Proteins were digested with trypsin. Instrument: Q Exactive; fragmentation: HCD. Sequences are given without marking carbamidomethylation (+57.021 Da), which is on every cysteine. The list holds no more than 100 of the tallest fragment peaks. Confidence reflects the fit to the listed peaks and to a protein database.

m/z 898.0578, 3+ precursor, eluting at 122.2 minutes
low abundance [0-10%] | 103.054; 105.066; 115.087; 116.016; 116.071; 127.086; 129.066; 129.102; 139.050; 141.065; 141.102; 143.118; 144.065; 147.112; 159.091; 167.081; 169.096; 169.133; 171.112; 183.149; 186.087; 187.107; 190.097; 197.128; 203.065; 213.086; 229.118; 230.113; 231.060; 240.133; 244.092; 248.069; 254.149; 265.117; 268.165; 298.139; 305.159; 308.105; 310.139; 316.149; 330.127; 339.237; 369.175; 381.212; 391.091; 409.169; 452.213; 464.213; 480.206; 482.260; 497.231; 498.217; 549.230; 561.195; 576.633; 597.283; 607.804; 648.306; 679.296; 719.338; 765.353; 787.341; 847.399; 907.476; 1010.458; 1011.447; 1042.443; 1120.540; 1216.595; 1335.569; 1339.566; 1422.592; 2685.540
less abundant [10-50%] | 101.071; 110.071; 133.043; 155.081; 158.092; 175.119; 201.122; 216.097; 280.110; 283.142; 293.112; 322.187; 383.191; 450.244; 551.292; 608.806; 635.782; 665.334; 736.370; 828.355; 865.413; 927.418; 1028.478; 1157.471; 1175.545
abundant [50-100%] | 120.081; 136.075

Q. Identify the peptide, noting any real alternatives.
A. VPGIDDCAVDDLSCFYEANTQFR [0.99]

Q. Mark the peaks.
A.
101.071: imm Q
120.081: imm F
127.086: internal PG-CO
133.043: imm C(cam)
136.075: imm Y
143.118: internal GI-CO
155.081: internal PG
158.092: y1-NH3
169.133: a2
171.112: internal GI
175.119: y1
186.087: internal AN
197.128: b2
201.122: internal LS
203.065: internal DD-CO
216.097: internal NT
229.118: internal ID
230.113: internal TQ
231.060: internal DD
248.069: internal SC
254.149: b3
265.117: internal YE-CO
268.165: internal PGI
280.110: internal CF-CO
293.112: internal YE
298.139: internal DLS-H2O
305.159: y2-NH3
308.105: internal CF
316.149: internal DLS
322.187: y2
330.127: internal VDD
383.191: internal PGID
391.091: internal DDC
450.244: y3
482.260: b5
498.217: internal PGIDD
551.292: y4
597.283: b6
648.306: y5-NH3
665.334: y5
719.338: y6-NH3
736.370: y6
828.355: b8
847.399: y7-H2O
865.413: y7
927.418: b9
1010.458: y8-H2O
1011.447: y8-NH3
1028.478: y8
1042.443: b10
1157.471: b11
1175.545: y9
1335.569: y10
1339.566: b13-H2O
1422.592: y11

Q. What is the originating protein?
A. NADH dehydrogenase [ubiquinone] 1 beta subcomplex subunit 10 (Bm4587, A0A0H5S1U2), residues 80 to 102.

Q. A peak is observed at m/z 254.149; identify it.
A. The signal at m/z 254.149 corresponds to b3, namely the first 3 residues (VPG), charge 1+.

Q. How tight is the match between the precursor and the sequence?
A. m/z calculated: 898.0600. Resulting error: -2.4 ppm.